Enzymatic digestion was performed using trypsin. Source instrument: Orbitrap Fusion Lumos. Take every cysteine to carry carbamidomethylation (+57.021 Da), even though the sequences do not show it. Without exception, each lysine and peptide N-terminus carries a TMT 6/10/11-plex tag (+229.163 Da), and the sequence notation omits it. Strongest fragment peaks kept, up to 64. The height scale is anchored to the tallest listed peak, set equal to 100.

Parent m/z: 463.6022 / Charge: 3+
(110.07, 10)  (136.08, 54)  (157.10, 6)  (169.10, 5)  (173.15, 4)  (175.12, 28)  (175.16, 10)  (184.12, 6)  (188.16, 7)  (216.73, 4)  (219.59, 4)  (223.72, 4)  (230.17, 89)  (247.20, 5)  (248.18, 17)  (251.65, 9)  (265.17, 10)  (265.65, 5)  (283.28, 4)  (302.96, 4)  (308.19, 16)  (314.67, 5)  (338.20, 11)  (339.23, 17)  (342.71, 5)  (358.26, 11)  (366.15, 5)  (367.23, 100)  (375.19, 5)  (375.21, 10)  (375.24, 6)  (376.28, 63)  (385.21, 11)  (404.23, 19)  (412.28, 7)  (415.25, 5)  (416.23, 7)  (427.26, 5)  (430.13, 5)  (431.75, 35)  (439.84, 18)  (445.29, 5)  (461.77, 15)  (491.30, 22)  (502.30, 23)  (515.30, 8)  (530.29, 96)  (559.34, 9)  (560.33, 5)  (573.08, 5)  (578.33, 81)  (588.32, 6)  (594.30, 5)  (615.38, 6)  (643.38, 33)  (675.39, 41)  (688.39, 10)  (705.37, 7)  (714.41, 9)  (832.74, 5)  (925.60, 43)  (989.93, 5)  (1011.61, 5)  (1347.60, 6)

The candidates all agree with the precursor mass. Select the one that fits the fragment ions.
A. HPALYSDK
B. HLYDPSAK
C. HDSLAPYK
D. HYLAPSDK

HYLAPSDK, listed as D.

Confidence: 99%
Ion assignments: 367.23 b1, 530.29 b2, 230.17 intact tag, 578.33 y3, 376.28 y1, 136.08 Imm-Y, 675.39 y4, 643.38 b3, 502.30 a2, 491.30 y2, 339.23 a1, 338.20 y4++, 358.26 y1-H2O, 110.07 Imm-H, 714.41 b4, 184.12 b1++, 615.38 a3, 169.10 int. AP, 560.33 y3-H2O, 265.65 b2++